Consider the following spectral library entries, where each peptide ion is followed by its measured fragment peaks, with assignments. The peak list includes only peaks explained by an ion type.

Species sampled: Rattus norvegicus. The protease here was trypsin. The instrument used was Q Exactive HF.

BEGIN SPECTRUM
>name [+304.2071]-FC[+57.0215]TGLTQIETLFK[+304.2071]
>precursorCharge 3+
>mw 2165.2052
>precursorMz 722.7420
#m/z	相対強度	帰属
120.081	0.034	immonium F
187.144	0.048	LT-28 internal
197.128	0.060	LT-18 internal
212.103	0.029	TQ-18 internal
214.155	0.033	QI-28 internal
215.139	0.041	LT internal
230.113	0.166	TQ internal
242.150	0.021	QI internal
243.134	0.035	IE internal
305.214	0.048	cleaved tag
326.171	0.084	IET-18 internal
343.197	0.026	LTQ internal
344.182	0.025	IET internal
451.320	0.439	y1
452.282	0.089	b1
598.388	1.000	y2
612.313	0.116	b2
685.366	0.020	a3
695.350	0.043	b3-18
711.472	0.197	y3
713.361	0.200	b3
752.371	0.181	b4-18
770.382	0.842	b4
812.520	0.228	y4
855.471	0.155	a5
883.466	0.731	b5
923.551	0.067	y5-18
941.563	0.183	y5
956.518	0.039	a6
966.503	0.422	b6-18
984.514	0.552	b6
1054.647	0.045	y6
1084.578	0.044	a7
1094.561	0.229	b7-18
1112.573	0.439	b7
1207.643	0.026	b8-18
1225.657	0.131	b8
1354.702	0.018	b9
1437.737	0.045	b10-18
END SPECTRUM
ID confidence: very high